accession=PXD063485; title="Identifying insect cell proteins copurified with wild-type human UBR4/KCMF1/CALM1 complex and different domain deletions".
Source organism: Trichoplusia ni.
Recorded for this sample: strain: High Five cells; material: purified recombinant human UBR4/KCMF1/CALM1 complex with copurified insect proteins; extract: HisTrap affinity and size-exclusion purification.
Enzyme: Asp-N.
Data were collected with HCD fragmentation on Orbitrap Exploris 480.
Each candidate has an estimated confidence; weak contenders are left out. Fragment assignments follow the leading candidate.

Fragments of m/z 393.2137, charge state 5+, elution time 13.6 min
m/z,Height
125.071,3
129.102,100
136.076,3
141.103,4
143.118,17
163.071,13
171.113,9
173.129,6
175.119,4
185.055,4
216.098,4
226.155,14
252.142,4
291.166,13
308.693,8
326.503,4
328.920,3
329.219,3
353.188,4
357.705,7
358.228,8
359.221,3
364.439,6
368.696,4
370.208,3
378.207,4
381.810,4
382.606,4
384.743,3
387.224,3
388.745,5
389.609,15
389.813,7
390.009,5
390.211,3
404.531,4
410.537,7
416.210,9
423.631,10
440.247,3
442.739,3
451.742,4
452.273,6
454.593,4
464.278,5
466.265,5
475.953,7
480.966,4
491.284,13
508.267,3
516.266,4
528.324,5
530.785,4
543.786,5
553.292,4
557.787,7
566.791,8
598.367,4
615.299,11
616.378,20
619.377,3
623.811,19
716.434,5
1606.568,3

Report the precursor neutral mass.
By the relation M = (m/z − 1.00728) × 5, M is 1961.032 Da.

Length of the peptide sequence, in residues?
A total of 18 residues.

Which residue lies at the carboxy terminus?
G = glycine.

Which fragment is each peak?
m/z 163.07: y2
m/z 291.17: y3
m/z 491.28: y5
m/z 619.38: y6
m/z 716.43: y7
m/z 466.27: y9 2+
m/z 530.79: y10 2+
m/z 370.21: y17 5+
m/z 357.71: b6 2+
m/z 451.74: b8 2+
m/z 516.27: b9 2+
m/z 566.79: b10 2+
m/z 623.81: b11 2+
m/z 416.21: b11 3+
m/z 387.22: y4-NH3
m/z 442.74: b8-H2O 2+
m/z 557.79: b10-H2O 2+
m/z 615.30: b11-NH3 2+
m/z 389.61: p-H2O 5+
m/z 389.81: p-NH3 5+
m/z 329.22: internal KSI

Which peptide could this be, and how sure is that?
{"DRRTGKSTETNPKSIKSG": "confident"}